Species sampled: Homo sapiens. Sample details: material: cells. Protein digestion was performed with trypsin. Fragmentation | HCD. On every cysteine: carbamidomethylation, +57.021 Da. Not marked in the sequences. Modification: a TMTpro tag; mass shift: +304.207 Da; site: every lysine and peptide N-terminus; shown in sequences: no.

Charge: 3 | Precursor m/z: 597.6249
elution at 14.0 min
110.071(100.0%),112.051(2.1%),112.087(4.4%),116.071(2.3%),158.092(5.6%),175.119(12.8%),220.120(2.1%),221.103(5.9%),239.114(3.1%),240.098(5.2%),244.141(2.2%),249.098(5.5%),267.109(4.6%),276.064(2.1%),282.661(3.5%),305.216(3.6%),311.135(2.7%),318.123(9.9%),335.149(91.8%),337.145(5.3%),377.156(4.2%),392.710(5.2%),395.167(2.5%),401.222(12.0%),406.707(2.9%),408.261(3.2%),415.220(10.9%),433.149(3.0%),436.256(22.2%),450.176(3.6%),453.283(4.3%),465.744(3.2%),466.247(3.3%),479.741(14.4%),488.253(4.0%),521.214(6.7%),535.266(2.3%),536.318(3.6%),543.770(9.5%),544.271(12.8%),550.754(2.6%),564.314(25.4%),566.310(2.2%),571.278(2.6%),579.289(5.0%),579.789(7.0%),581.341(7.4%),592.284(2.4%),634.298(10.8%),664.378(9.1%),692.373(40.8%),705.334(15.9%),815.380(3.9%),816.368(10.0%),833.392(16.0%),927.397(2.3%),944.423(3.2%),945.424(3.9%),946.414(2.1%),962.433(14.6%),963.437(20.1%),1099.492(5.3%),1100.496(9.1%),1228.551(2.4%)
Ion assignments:
m/z 175.119: y1
m/z 335.149: y2
m/z 450.176: y3
m/z 521.214: y4
m/z 634.298: y5
m/z 705.334: y6
m/z 833.392: y7
m/z 962.433: y8
m/z 1099.492: y9
m/z 436.256: b1
m/z 564.314: b2
m/z 692.373: b3
m/z 415.220: b4²⁺
m/z 479.741: b5²⁺
m/z 543.770: b6²⁺
m/z 579.289: b7²⁺
m/z 158.092: y1-NH3
m/z 318.123: y2-NH3
m/z 433.149: y3-NH3
m/z 815.380: y7-H2O
m/z 816.368: y7-NH3
m/z 944.423: y8-H2O
m/z 406.707: b4-NH3²⁺
m/z 408.261: a1
m/z 536.318: a2
m/z 664.378: a3
m/z 239.114: internal-HE-CO
m/z 249.098: internal-HE-H2O
m/z 267.109: internal-HE
m/z 276.064: internal-DC
m/z 377.156: internal-QHE-H2O
m/z 395.167: internal-QHE
m/z 110.071: imm(H)
m/z 112.087: imm(R-NH3)
m/z 305.216: tag ion
m/z 544.271: b6²⁺ iso1
m/z 579.789: b7²⁺ iso1
Peptide: MQQHEQALADCR (confidence 99%)
Bonds covered: 11 of 11 | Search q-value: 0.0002 | Protein match: E3 ubiquitin-protein ligase CHIP (STUB1, Q9UNE7) | Protein's organism: Homo sapiens | Observed mass: 1789.853 Da